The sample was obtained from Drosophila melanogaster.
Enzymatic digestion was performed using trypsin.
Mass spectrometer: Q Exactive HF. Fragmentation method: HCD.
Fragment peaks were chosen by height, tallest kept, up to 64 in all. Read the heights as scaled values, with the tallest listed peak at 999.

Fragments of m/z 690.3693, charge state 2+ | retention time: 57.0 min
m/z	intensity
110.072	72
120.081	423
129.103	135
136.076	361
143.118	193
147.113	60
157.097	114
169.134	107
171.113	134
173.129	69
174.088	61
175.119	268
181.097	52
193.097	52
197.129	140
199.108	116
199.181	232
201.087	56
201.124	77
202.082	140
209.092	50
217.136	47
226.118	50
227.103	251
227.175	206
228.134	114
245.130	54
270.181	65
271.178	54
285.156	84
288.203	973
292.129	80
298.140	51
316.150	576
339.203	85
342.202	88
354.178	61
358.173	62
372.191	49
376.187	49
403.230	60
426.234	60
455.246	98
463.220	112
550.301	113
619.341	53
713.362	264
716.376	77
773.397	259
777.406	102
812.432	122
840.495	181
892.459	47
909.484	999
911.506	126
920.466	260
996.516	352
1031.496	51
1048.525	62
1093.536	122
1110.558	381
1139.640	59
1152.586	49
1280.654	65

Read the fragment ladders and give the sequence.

Precursor at m/z 690.3693 and 2+, hence neutral mass 1378.724 Da.

y series from the C-terminal end, starting value H2O + H+ (19.018):
y1 175.119: +156.101 = R
y2 288.203: +113.084 = L/I
y3 403.230: +115.027 = D
y4 550.301: +147.071 = F
y5 713.362: +163.061 = Y
y6 812.432: +99.070 = V
y7 909.484: +97.052 = P
y8 996.516: +87.032 = S
y9 1110.558: +114.042 = N
y11 1280.654: +170.096 = tentatively A + V, or G + L/I, order unknown
MH+ minus the last y ion: 99.08 = V

With a proton (1.007) as the starting point, the b ladder from the N-terminus reads:
b ion 157.097: +156.090 = tentatively R, or G + V, order unknown
b ion 270.181: +113.084 = L/I

From b 157.097, y 1280.654 and the neutral mass: 57.01 = G

The matching peptide is VGINSPVYFDLR; 1378.725 Da is its calculated mass. The mass differences alone cannot distinguish L from I.

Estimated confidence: very strong
Peak assignments:
- 175.119: y1+
- 288.203: y2+
- 403.230: y3+
- 550.301: y4+
- 713.362: y5+
- 812.432: y6+
- 909.484: y7+
- 455.246: y7++
- 996.516: y8+
- 1110.558: y9+
- 1280.654: y11+
- 157.097: b2+
- 270.181: b3+
- 271.178: y2-NH3+
- 892.459: y7-NH3+
- 1093.536: y9-NH3+
- 129.103: a2+
- 143.118: internal GI-CO
- 169.134: internal PV-CO
- 171.113: internal GI
- 174.088: internal NS-CO
- 197.129: internal PV
- 202.082: internal NS
- 228.134: internal IN
- 285.156: internal GIN
- 372.191: internal GINS
- 376.187: internal FDL
- 120.081: immonium F
- 136.076: immonium Y
Probably mixed in: LIDFLSAGSTNLK, 2+, precursor 689.88. Ions: y1+ 147.113, b2+ 227.175, b3+ 342.202, y6+ 619.341, y8+ 777.406, y11+ 1152.586